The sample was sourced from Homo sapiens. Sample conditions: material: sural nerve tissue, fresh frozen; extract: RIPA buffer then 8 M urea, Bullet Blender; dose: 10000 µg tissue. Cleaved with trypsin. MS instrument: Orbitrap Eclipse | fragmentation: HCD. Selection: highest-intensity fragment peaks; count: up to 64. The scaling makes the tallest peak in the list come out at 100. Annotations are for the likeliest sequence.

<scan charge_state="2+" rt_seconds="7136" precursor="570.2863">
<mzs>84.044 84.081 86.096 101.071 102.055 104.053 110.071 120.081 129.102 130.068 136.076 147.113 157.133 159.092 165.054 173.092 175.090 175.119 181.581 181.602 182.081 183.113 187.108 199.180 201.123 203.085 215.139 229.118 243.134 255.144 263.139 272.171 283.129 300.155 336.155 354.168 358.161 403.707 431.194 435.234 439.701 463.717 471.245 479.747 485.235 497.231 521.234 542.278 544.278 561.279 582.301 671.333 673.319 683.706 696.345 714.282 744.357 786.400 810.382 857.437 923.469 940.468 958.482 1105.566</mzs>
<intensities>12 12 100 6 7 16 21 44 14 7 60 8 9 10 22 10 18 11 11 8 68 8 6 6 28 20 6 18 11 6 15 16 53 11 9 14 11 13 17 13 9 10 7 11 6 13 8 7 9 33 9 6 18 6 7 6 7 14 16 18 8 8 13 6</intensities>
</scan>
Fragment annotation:
mz,ion
182.081,y1 +Y
283.129,y2 +T
354.168,y3 +A
203.085,b2 +MA
431.194,b4 +LD
544.278,b5 +I
673.319,b6 +E
786.400,b7 +I
857.437,b8 +A
958.482,b9 +T
336.155,y3-H2O
940.468,b9-H2O
175.090,a2
561.279,prec-H2O(2+)
173.092,internal-AT
201.123,internal-LD-CO
215.139,internal-IE-CO
229.118,internal-LD
243.134,internal-IE
300.155,internal-ALD
358.161,internal-DIE
471.245,internal-LDIE
84.044,imm. E-H2O
86.096,imm. L/I
102.055,imm. E
104.053,imm. M
136.076,imm. Y
Suggested sequence: MALDIEIATY
Estimated confidence: secure
Modified residues: none
Elemental formula: C51H82N10O17S
Calculated monoisotopic mass: 1138.5580 Da
Bond coverage: 7 of 9
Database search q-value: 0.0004
Observed mass: 1138.558 Da
Peptide ends: one end was not made by the enzyme